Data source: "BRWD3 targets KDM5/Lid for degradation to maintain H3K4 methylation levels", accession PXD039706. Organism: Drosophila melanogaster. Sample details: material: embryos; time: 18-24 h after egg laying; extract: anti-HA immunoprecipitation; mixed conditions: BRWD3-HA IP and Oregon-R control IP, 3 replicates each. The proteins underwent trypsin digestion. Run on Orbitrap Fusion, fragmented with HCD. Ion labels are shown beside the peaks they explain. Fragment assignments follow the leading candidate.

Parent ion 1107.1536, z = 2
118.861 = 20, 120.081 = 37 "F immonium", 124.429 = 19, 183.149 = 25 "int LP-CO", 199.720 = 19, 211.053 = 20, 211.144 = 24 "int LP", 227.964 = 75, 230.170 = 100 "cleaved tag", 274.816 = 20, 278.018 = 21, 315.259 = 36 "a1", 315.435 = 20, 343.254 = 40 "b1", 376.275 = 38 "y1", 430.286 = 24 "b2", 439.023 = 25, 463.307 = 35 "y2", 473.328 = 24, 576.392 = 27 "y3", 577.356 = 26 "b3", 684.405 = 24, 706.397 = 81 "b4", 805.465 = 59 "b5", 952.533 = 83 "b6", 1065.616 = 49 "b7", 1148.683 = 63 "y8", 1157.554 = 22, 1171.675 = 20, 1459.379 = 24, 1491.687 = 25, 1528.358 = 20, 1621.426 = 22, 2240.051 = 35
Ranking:
- (+229.16)-ISFEVFLPIYQAISK(+229.16) [0.99]
Modified residues: a TMT 6/10/11-plex tag on the N-terminus and a TMT 6/10/11-plex tag on K15; Theoretical neutral mass: 2212.2913 Da; Precursor error: +0.6 ppm; Explained intensity: 62%; Cleavages seen: 10 of 14; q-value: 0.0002; Source protein: Myosin-2 essential light chain (Mlc-c, P54357); Location: 61-75; Measured neutral mass: 2212.293 Da; Residues whose order the peaks leave open: P8-A12